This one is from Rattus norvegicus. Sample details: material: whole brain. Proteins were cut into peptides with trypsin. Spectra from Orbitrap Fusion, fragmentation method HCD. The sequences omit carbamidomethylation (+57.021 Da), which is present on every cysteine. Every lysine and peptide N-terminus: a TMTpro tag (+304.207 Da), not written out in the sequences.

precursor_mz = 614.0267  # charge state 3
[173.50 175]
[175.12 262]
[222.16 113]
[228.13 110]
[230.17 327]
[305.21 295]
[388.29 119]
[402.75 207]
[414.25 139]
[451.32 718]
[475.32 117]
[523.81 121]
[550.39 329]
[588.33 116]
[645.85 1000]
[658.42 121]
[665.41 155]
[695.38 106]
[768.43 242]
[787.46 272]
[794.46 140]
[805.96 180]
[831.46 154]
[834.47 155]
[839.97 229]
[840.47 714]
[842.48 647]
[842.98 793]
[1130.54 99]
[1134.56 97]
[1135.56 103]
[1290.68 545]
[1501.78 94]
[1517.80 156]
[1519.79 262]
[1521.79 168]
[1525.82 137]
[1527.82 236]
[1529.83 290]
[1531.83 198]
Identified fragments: 305.21 [whole tag], 402.75 [b4++], 451.32 [y1+], 523.81 [b6++], 550.39 [y2+], 588.33 [b7++], 645.85 [b8++], 658.42 [b3-NH3+], 665.41 [y3+], 695.38 [b9++], 787.46 [b4-NH3+], 794.46 [y4+], 1290.68 [b8+]
Possible peptides:
1. TRLELEEDVK (prob. 99%)
Intensity explained: 40%; Backbone bonds with an ion: 5 of 9; Protein match: Integral membrane protein 2C (Itm2c, Q5PQL7); Protein positions: 112-121; Observed mass: 1839.058 Da